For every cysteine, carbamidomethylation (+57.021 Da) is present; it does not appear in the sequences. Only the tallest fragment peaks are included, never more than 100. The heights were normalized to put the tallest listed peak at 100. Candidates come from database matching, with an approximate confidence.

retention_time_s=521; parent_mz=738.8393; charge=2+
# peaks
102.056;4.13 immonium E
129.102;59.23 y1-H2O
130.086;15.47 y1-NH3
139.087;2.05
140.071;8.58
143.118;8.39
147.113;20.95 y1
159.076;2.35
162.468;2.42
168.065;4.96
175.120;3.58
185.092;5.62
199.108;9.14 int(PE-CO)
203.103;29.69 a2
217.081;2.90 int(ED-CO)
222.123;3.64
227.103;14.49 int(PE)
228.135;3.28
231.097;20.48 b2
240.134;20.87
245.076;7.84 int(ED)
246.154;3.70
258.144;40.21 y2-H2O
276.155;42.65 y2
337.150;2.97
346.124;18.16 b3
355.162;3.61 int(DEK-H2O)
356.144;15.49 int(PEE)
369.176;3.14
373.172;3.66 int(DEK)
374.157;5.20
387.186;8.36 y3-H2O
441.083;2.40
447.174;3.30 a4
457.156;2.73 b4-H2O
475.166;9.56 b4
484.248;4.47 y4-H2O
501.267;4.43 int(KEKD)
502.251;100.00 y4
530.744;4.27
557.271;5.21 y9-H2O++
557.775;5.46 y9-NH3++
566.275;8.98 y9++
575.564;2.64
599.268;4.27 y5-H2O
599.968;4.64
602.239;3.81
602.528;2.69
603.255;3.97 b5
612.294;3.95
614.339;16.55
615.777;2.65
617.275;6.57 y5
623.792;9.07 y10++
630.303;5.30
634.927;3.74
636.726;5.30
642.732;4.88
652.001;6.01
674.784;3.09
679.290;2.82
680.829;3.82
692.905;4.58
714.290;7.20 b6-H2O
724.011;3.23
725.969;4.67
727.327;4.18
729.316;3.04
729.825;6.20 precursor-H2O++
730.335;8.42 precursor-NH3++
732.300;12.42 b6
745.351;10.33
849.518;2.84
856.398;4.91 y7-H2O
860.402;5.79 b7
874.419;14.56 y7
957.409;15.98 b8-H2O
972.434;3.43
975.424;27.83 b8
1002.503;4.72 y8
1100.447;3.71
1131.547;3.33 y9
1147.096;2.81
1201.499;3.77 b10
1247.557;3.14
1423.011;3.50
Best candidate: TEDEKEKDPEEK (99%)
Mods: none; Chemical formula: C60H97N15O28; Error: +0.9 ppm; Source protein: Histone deacetylase 1 (HDAC1, Q13547); Protein's organism: Homo sapiens; Measured neutral mass: 1475.664 Da; Order not shown by the fragments: T1-E2, P9-E10

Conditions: Species of origin: Homo sapiens. RIPA/IP buffer lysis, anti-Flag M2 magnetic bead pull-down, 3xFlag peptide elution, reduction, alkylation, trypsin digestion, C18 desalting; LC-MS/MS on Q Exactive. Experimental condition: strain: U2OS; material: cells; genotype: stable expression of 3xFlag-tagged C3orf33; treatment: anti-Flag affinity purification; medium: DMEM high glucose with 10% FBS; extract: anti-Flag bead eluate (3xFlag peptide competition). The proteins had been digested by trypsin. These spectra were measured on Q Exactive.